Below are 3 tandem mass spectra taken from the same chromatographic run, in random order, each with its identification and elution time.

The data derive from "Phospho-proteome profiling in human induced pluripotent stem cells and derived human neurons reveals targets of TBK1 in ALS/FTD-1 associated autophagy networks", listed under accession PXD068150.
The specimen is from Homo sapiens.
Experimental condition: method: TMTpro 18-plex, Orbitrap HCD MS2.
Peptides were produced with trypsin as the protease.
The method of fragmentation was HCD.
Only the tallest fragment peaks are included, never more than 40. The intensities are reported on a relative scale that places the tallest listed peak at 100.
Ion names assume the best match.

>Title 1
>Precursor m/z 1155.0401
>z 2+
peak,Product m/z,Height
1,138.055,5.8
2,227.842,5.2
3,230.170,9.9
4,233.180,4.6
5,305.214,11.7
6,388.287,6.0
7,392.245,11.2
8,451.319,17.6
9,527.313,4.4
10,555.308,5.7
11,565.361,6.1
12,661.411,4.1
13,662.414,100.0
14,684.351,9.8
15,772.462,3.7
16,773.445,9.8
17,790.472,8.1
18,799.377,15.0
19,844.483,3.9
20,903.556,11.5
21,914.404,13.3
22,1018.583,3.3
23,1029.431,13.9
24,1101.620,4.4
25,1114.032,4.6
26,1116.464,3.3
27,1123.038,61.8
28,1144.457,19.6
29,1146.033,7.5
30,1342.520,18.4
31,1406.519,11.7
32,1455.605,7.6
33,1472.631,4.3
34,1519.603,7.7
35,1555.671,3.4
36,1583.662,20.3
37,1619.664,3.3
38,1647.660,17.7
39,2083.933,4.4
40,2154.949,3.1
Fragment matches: y3 = 662.41 | parent-CH4SO 2+ = 1123.04 | b11-CH4SO = 1583.66 | b7 = 1144.46 | b9-CH4SO = 1342.52 | b11 = 1647.66 | y1 = 451.32 | b4 = 799.38 | b6 = 1029.43 | b5 = 914.40 | tag ion = 305.21 | b9 = 1406.52 | y5 = 903.56 | b1 = 392.25 | b3 = 684.35 | y4-NH3 = 773.45 | y4 = 790.47 | b10 = 1519.60 | b10-CH4SO = 1455.61 | parent-H2O 2+ = 1146.03 | y2 = 565.36 | b2 = 555.31 | y7-CH4SO = 1101.62 | a2 = 527.31 | y4-H2O = 772.46 | a11 = 1619.66 | a7 = 1116.46 | y6 = 1018.58
Candidates, best first:
* (tmtpro)-SYEDDDDM(ox)DLQPNK(tmtpro), 99%
Retention time: 121.6 min

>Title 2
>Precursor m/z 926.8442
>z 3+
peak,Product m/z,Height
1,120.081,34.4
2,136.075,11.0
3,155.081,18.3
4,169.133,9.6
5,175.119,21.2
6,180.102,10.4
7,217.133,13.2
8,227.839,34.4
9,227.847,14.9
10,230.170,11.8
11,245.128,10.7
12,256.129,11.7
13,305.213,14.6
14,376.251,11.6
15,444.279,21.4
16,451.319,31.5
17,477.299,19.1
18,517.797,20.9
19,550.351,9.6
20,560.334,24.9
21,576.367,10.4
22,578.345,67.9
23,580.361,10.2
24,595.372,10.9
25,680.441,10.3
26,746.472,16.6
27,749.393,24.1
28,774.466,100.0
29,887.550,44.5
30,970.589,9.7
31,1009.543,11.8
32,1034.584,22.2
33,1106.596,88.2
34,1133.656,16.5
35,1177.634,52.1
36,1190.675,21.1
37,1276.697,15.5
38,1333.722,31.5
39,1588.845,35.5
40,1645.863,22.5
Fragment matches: b5 = 774.47 | y9 = 1106.60 | b3 = 578.35 | y10 = 1177.63 | b6 = 887.55 | y15 = 1588.85 | immonium F = 120.08 | y12 = 1333.72 | b3-H2O = 560.33 | y6 = 749.39 | y16 = 1645.86 | b7 = 1034.58 | y1 = 175.12 | b9 = 1190.68 | b2 = 477.30 | GP internal = 155.08 | a5 = 746.47 | b8 = 1133.66 | y11 = 1276.70 | tag ion = 305.21 | PF-CO internal = 217.13 | y8 = 1009.54 | PGT internal = 256.13 | b1 = 376.25 | PF internal = 245.13 | b7-CH4SO = 970.59 | a3 = 550.35
Candidates, best first:
* (tmtpro)-ATTPVIM(ox)VGPGTGVAPFIGFIQER, 99%
Retention time: 215.3 min

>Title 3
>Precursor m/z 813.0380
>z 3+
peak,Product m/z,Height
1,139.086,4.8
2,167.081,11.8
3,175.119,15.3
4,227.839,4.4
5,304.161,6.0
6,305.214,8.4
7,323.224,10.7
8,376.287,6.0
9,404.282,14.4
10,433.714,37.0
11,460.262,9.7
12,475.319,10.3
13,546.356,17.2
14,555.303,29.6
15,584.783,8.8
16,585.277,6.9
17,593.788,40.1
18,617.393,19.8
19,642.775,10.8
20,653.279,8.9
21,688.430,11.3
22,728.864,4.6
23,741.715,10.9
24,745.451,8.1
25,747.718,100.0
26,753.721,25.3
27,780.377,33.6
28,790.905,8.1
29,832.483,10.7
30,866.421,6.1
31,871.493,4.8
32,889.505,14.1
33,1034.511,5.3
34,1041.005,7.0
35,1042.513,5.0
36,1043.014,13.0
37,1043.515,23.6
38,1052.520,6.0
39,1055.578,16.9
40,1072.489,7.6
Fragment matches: y11-H3PO4 2+ = 593.79 | y7 2+ = 433.71 | parent-H3PO4 3+ = 780.38 | b4 = 617.39 | b3 = 546.36 | b10-H3PO4 = 1055.58 | y1 = 175.12 | b1 = 404.28 | b8 = 889.51 | b5 = 688.43 | y11 2+ = 642.78 | b7 = 832.48 | b2 = 475.32 | y3 = 460.26 | tag ion = 305.21 | b6 = 745.45 | y7 = 866.42 | y2 = 304.16 | a1 = 376.29 | b8-H2O = 871.49
Candidates, best first:
* (tmtpro)-VAAAAGSGPS(ph)PPGS(ph)PGHDRER, 99%
Retention time: 99.9 min